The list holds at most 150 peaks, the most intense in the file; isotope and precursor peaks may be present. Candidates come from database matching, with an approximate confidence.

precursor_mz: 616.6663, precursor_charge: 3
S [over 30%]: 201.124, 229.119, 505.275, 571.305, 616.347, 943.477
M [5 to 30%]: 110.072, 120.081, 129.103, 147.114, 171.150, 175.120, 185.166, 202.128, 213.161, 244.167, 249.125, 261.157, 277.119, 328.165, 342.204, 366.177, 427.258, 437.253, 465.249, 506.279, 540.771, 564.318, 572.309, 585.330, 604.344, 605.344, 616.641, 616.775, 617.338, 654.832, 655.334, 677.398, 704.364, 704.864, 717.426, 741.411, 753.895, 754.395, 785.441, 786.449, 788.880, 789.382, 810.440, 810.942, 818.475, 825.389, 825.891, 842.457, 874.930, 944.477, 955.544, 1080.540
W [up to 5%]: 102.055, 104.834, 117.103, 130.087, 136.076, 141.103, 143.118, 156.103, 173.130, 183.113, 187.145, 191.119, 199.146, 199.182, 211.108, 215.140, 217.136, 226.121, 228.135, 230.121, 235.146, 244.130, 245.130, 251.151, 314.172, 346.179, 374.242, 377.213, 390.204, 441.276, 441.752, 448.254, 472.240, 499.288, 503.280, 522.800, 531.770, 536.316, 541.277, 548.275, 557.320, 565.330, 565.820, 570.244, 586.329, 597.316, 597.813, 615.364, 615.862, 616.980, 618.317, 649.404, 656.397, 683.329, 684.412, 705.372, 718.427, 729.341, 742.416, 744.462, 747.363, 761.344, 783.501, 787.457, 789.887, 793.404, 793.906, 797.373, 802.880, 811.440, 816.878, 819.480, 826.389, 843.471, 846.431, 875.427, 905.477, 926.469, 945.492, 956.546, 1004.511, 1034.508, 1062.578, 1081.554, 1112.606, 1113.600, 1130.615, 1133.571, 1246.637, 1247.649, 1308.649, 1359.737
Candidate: DILVVDLHPVEDEINK
Confidence in the match: 99%
Modified residues: none
Chemical formula: C82H134N20O28
Precursor error: +5.1 ppm
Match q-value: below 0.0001
From protein: Tetrahydromethanopterin S-methyltransferase subunit B (mtrB, Q6LWZ1)
Species: Methanococcus maripaludis
Stretches of unproven order: D1-I2
Peak annotations: 201.12 a_2; 943.48 y_8; 229.12 b_2; 704.36 y_12(2+); 810.44 y_14(2+); 753.90 y_13(2+); 129.10 y_1-H2O; 944.48 y_8+i; 810.94 y_14(2+)+i; 110.07 imm. H; 704.86 y_12(2+)+i; 185.17 int(LV-CO); 342.20 b_3; 261.16 y_2; 754.40 y_13(2+)+i; 1080.54 y_9; 540.77 y_9(2+); 171.15 int(VV-CO); 213.16 int(LV); 147.11 y_1; 465.25 int(VDLH); 202.13 a_2+i; 654.83 y_11(2+); 366.18 int(DLH); 655.33 y_11(2+)+i; 427.26 int(LVVD); 597.32 y_10(2+); 251.15 int(LH); 441.28 b_4; 729.34 y_6-H2O; 683.33 int(PVEDEI); 244.13 y_2-NH3; 503.28 y_4; 1308.65 y_11; 314.17 int(VVD); 228.14 int(IN); 811.44 y_14(2+)+2i; 102.06 imm. E; 541.28 y_9(2+)+i; 130.09 y_1-NH3; 531.77 y_9-H2O(2+); 747.36 y_6; 846.43 y_7; 199.15 int(VV); 230.12 b_2+i; 570.24 int(PVEDE); 374.24 y_3; 705.37 y_12(2+)+2i; 618.32 y_5; 597.81 y_10(2+)+i; 211.11 b_2-H2O; 472.24 y_8(2+)

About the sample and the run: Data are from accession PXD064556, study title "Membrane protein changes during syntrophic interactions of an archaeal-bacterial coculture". The study covers Nitratidesulfovibrio vulgaris str. Hildenborough and Methanococcus maripaludis S2. Sample conditions: material: whole cells; medium: CCMA medium, anaerobic, 37 °C; time: stationary phase. Cleavage enzyme: trypsin. MS/MS on Orbitrap Exploris 480, fragmentation by HCD.